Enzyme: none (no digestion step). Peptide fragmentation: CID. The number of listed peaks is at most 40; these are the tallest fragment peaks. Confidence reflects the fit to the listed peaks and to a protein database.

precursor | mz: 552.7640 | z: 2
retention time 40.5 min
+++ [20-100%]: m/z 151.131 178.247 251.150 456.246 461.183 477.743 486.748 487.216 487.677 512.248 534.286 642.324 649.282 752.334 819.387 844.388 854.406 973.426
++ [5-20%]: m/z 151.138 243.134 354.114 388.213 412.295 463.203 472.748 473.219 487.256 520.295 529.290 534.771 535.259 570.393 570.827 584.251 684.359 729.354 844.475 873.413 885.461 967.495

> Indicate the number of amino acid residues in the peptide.
The peptide is 9 residues long.

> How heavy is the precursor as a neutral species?
1103.513 Da, from (m/z − 1.00728) × 2.

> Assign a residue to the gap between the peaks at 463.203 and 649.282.
gap=186.079; residue=tryptophan (W); residue mass=186.079

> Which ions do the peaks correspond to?
463.203 = y4 | 649.282 = y5 +W | 456.246 = b4 | 642.324 = b5 +W | 729.354 = b6 +S | 844.388 = b7 +D | 973.426 = b8 +E | 487.216 = b8^2 | 243.134 = y2-18

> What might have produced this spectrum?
{"KPTEWSDEL": "99%"}